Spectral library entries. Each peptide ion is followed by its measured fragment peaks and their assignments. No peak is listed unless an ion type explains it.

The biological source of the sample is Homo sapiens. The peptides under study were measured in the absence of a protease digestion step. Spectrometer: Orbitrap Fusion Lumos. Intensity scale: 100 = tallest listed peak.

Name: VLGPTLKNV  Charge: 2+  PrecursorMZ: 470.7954
[118.087,2.5] (y1)
[127.087,3.0] (GP-CO internal)
[155.082,3.3] (GP internal)
[185.165,66.6] (a2)
[213.160,21.5] (b2)
[232.130,2.8] (y2)
[238.119,4.0] (GPT-H2O internal)
[242.187,4.8] (a3)
[256.130,8.3] (GPT internal)
[270.182,5.1] (b3)
[360.225,16.8] (y3)
[364.720,5.0] (y7^2)
[369.214,10.1] (LGPT internal)
[440.288,3.2] (PTLK internal)
[473.309,5.9] (y4)
[574.358,9.2] (y5)
[671.411,40.8] (y6)
[710.424,10.7] (y7-H2O)
[711.407,12.0] (y7-NH3)
[728.433,100.0] (y7)
[823.508,4.9] (b8)
[824.493,6.6] (y8-NH3)
[841.517,31.1] (y8)
Assignment confidence: 99%

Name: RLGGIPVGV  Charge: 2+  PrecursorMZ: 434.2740
[118.087,9.9] (y1)
[157.098,3.1] (y2-H2O)
[169.134,8.0] (PV-CO internal)
[175.108,29.2] (y2)
[197.129,8.0] (PV internal)
[254.151,4.2] (PVG internal)
[274.177,1.2] (y3)
[371.230,10.1] (y4)
[384.237,7.0] (b4)
[469.326,33.5] (a5)
[480.295,1.4] (b5-NH3)
[497.321,100.0] (b5)
[566.380,1.1] (a6)
[594.375,11.6] (b6)
[665.448,69.9] (a7)
[693.443,60.0] (b7)
[722.470,6.2] (a8)
[750.465,30.0] (b8)
Assignment confidence: 99%

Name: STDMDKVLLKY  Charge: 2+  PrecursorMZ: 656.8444
[136.076,14.3] (immonium Y)
[161.093,8.3] (a2)
[182.082,11.8] (y1)
[189.088,6.6] (b2)
[286.104,6.6] (b3-H2O)
[304.115,13.6] (b3)
[310.177,23.9] (y2)
[550.184,6.7] (b5)
[763.513,7.7] (y6)
[777.347,11.8] (b7)
[878.535,7.5] (y7)
[890.432,31.7] (b8)
[985.507,7.2] (b9-H2O)
[1003.516,42.6] (b9)
[1124.606,37.2] (y9)
[1225.650,11.9] (y10)
[1312.687,100.0] (p)
Assignment confidence: 99%

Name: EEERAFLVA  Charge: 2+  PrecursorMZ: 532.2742
[102.055,1.1] (a1)
[120.081,5.2] (immonium F)
[185.165,1.5] (LV-CO internal)
[189.124,9.8] (y2)
[213.161,1.2] (LV internal)
[231.098,1.1] (a2)
[526.229,1.9] (b4-H2O)
[544.239,1.1] (b4)
[597.266,7.9] (b5-H2O)
[615.277,1.5] (b5)
[734.351,7.0] (a6)
[744.336,17.4] (b6-H2O)
[762.346,30.2] (b6)
[805.462,2.7] (y7)
[847.436,20.7] (a7)
[857.421,26.5] (b7-H2O)
[875.431,100.0] (b7)
[946.506,5.7] (a8)
[956.491,3.3] (b8-H2O)
[974.500,9.9] (b8)
Assignment confidence: 99%

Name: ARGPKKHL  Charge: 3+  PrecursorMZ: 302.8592
[110.072,68.7] (immonium H)
[127.087,7.0] (GP-CO internal)
[132.103,18.6] (y1)
[155.082,5.8] (GP internal)
[211.120,39.9] (b2-NH3)
[226.156,10.5] (PK internal)
[228.147,23.4] (b2)
[238.167,6.7] (KH-CO internal)
[251.151,7.4] (y2-H2O)
[257.173,27.0] (a3)
[266.163,5.5] (KH internal)
[268.142,8.5] (b3-NH3)
[269.162,37.9] (y2)
[283.178,8.8] (GPK internal)
[285.168,60.4] (b3)
[310.705,4.0] (b6-H2O^2)
[354.226,22.7] (a4)
[382.221,4.3] (b4)
[397.258,5.9] (y3)
[411.273,3.6] (GPKK internal)
[439.279,5.2] (RGPK internal)
[493.291,3.0] (b5-NH3)
[510.317,37.8] (b5)
[525.353,4.8] (y4)
[620.402,3.4] (b6-H2O)
[621.386,13.7] (b6-NH3)
[638.412,75.4] (b6)
[747.477,100.0] (a7)
[757.461,72.1] (b7-H2O)
[775.472,17.8] (b7)
[906.566,13.1] (p)
Assignment confidence: 99%